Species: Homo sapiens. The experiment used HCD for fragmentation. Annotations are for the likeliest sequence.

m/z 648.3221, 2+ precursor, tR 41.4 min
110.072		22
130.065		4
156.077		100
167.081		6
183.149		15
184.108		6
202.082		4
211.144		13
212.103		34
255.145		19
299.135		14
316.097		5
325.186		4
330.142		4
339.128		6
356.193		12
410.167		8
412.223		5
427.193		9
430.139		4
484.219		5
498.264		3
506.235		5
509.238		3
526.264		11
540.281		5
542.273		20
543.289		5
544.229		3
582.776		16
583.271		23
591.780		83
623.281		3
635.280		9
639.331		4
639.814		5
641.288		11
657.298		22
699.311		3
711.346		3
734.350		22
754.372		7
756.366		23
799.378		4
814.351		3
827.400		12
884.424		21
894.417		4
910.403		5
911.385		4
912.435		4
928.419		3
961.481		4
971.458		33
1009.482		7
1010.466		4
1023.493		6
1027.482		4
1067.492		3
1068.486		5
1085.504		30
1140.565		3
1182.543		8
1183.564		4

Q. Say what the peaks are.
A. 156.08 is y1, 255.15 is y2, 356.19 is y3, 542.27 is y4, 657.30 is y5, 756.37 is y6, 827.40 is y7, 884.42 is y8, 971.46 is y9, 1085.50 is y10, 1182.54 is y11, 591.78 is y11 2+, 211.14 is b2, 325.19 is b3, 412.22 is b4, 540.28 is b6, 754.37 is b8, 1140.57 is b11, 1067.49 is y10-H2O, 582.78 is y11-H2O 2+, 583.27 is y11-NH3 2+, 1023.49 is b10-H2O, 183.15 is a2, 639.81 is p-NH3 2+, 184.11 is internal PN-CO, 202.08 is internal NS, 212.10 is internal PN, 299.14 is internal PNS, 330.14 is internal NSGA, 427.19 is internal PNSGA, 526.26 is internal PNSGAV, 110.07 is imm H

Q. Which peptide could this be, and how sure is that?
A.
1. IPNSGAVDWTVH - 99%

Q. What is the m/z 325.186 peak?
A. That's b3 at m/z 325.186, in other words the first 3 residues (IPN), charge 1+.